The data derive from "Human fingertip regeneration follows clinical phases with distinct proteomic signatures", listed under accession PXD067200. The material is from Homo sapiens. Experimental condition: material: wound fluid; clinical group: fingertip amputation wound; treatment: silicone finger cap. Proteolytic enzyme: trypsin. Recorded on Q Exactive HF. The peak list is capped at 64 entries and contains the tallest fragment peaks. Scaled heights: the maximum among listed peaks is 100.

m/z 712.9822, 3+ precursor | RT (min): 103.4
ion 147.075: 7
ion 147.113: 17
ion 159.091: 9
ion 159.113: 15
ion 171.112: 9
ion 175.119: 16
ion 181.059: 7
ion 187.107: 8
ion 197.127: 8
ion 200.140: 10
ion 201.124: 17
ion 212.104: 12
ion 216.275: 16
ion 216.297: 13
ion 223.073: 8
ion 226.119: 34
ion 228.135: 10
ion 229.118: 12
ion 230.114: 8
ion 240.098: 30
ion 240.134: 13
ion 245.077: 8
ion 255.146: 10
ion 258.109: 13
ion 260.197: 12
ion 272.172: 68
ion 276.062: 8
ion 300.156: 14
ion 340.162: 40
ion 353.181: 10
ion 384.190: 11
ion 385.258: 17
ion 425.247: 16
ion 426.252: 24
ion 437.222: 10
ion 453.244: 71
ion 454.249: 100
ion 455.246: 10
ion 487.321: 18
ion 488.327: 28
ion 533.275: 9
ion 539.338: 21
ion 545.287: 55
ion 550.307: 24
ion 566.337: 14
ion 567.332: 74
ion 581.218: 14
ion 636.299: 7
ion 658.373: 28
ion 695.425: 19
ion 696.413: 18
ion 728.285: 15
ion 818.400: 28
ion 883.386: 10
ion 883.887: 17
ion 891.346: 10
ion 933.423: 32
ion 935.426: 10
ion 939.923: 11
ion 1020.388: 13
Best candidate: EQLGEFYEALDC(+57.02)LC(+57.02)IPR with an aluminium ion in place of three protons (+23.958 Da); the site is not settled 0.90
Source protein: Alpha-1-acid glycoprotein 2 (ORM2, P19652); Protein positions: 154-170; Measured neutral mass: 2135.925 Da
Ions assigned:
| m/z | ion |
|---|---|
| 272.172 | y2 |
| 545.287 | y4 |
| 933.423 | y7 |
| 240.098 | b2-H2O |
| 818.400 | y6 |
| 658.373 | y5 |
| 883.887 | y14^2+ |
| 385.258 | y3 |
| 175.119 | y1 |
| 728.285 | b6 |
| 581.218 | b5 |
| 300.156 | internal ALD |
| 258.109 | b2 |
| 1020.388 | b8 |
| 255.146 | y2-NH3 |
| 891.346 | b7 |
| 353.181 | b3-H2O |
| 230.114 | a2 |